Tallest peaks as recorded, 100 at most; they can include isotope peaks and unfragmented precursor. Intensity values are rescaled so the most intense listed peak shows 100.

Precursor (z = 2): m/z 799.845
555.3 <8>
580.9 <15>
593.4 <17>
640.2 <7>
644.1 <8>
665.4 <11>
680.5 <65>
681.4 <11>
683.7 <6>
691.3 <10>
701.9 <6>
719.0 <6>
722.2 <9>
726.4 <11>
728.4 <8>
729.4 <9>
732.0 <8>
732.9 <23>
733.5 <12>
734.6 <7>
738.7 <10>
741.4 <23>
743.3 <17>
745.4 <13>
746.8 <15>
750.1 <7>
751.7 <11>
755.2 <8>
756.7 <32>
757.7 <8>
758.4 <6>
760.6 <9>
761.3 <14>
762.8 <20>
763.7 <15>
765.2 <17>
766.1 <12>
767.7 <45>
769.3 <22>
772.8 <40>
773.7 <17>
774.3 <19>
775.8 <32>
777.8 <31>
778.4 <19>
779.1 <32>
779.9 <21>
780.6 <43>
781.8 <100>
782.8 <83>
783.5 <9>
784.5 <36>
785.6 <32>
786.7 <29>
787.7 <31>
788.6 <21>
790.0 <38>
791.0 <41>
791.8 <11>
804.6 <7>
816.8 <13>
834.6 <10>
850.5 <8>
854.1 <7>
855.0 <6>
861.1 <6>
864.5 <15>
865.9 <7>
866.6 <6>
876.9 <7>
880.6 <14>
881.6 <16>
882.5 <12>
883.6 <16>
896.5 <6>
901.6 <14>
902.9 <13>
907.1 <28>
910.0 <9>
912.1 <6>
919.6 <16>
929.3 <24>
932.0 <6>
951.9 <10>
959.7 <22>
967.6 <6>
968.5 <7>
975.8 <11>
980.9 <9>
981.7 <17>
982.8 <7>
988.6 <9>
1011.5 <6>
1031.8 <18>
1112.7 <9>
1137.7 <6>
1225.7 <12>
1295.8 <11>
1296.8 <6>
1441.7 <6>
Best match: SSGAADETTVSSSDER (confidence 0.99)
Modifications: none | Calculated monoisotopic mass: 1597.6704 Da | Bond coverage: 5 of 15 | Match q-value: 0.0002 | Order not fixed by the main ion series: S2-T8, S12-R16
Assignments: 593.4 = y5 | 680.5 = y6 | 681.4 = y6+i | 756.7 = y15²⁺ | 779.1 = y7 | 791.0 = prec-H2O²⁺ | 880.6 = y8 | 919.6 = b10

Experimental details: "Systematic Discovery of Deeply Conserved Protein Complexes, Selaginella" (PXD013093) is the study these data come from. Sample origin: Selaginella moellendorffii. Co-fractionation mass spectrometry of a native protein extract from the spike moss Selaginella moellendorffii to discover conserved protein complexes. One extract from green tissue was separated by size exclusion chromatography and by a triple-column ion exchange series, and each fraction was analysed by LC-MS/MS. Experimental condition: run type: fraction series; material: green tissue; extract: native protein extract, size exclusion chromatography; fraction: SEC fraction 04. For digestion, trypsin was used. For these measurements the instrument was Orbitrap Fusion Lumos. Low-resolution MS/MS; allow 0.5 m/z on fragment masses.